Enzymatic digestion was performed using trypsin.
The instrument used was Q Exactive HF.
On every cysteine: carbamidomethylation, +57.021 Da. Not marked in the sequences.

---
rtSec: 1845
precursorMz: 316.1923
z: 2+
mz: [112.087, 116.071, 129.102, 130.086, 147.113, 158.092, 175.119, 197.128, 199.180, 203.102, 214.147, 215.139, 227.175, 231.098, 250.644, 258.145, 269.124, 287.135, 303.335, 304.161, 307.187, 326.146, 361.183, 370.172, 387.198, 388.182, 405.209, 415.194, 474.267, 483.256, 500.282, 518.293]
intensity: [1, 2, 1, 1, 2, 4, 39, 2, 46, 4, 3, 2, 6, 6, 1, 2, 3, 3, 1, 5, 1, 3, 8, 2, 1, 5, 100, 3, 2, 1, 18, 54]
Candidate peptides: {"LIGGGSK": "25%", "ILGGGSK": "25%", "LLGGGSK": "25%", "other": "25%"}
These differ only by I and L, which have the same mass.
Fragment ions (first sequence):
129.102,y1-18
130.086,y1-17
147.113,y1
199.180,a2
227.175,b2
250.644,y6-18^2
307.187,precursor-18^2
387.198,y5-18
388.182,y5-17
405.209,y5
500.282,y6-18
518.293,y6